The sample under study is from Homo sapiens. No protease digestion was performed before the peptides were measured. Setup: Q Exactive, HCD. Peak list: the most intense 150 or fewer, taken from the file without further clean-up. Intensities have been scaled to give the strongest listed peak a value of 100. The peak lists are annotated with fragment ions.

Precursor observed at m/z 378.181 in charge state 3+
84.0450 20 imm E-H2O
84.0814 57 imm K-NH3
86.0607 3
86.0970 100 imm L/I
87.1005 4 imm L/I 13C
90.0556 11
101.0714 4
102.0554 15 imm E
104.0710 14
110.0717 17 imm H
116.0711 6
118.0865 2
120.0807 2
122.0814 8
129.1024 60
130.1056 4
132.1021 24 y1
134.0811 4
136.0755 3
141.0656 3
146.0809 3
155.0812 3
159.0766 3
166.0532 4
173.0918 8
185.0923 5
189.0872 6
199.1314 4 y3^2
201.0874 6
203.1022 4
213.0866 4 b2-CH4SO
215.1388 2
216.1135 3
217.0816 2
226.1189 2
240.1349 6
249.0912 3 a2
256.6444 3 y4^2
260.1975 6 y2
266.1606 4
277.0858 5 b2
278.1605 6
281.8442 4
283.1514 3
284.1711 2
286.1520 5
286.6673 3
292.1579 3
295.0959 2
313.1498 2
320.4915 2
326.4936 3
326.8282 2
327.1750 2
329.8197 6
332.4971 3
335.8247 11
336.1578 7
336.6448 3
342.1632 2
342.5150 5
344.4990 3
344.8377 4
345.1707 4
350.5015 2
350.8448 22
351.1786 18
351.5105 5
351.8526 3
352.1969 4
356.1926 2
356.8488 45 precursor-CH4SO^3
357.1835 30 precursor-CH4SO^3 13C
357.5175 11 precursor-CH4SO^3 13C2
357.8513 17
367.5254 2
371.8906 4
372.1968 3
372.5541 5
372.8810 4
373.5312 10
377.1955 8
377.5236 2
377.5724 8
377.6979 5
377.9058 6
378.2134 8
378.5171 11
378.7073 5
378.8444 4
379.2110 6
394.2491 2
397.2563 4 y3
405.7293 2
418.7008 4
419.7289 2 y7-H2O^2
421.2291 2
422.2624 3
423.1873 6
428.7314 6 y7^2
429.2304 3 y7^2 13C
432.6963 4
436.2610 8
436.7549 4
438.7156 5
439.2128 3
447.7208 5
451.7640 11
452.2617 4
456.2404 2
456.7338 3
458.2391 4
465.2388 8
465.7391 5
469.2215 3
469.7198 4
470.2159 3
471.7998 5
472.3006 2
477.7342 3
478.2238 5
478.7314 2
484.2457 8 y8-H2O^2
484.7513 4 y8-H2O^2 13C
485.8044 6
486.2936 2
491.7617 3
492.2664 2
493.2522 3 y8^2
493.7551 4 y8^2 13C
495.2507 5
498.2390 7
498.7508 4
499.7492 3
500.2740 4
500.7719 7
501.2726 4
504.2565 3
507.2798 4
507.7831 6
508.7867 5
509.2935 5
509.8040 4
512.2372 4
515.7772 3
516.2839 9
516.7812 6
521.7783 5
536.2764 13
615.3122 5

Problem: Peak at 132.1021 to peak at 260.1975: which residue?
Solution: Gap: 128.0954 | Match: lysine (K) | Residue mass: 128.0950

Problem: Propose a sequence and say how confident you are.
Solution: M[+15.9949]ESEKDHKL
Match confidence: 95%

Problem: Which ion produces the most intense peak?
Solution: The ion imm L/I gives the peak at m/z 86.0970; it corresponds to the immonium ion of leucine or isoleucine.

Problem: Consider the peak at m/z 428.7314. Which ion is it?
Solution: m/z 428.7314 = y7^2; the last 7 residues (SEKDHKL), charge 2+.

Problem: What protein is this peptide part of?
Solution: Probable ATP-dependent RNA helicase DDX17 (DDX17, Q92841), residues 398 to 406.

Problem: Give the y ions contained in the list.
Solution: y1, y2, y3, y4, y7 and y8.